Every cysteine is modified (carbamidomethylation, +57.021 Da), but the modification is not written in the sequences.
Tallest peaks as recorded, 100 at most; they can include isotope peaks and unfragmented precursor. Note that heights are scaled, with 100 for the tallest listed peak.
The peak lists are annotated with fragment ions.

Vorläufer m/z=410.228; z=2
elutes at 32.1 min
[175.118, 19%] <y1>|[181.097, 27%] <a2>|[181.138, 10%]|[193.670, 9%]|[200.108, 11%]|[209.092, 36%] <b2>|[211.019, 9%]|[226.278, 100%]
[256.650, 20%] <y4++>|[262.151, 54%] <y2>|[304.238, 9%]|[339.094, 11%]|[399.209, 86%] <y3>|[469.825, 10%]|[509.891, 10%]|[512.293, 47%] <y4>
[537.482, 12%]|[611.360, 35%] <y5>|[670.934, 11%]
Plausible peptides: {"[Gln->pyro-Glu]-QPVIHSR": "99%"}
Chemical formula: C36H58N12O10; Calculated monoisotopic mass: 818.4399 Da; Backbone bonds with an ion: 5 of 6; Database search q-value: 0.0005; Protein's organism: Chlamydomonas reinhardtii; Precursor neutral mass: 818.441 Da; Stretches of unproven order: Q1-P2

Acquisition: The study covers Synechocystis sp. PCC 6803 and Chlamydomonas reinhardtii. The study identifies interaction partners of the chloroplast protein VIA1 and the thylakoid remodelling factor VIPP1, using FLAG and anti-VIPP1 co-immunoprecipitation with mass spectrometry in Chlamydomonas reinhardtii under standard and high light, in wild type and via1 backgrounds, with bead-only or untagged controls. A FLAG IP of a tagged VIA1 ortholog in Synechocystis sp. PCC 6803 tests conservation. Sample conditions: extract: co-immunoprecipitation eluate, in-gel trypsin digest. For digestion, trypsin was used. Dissociation method: HCD.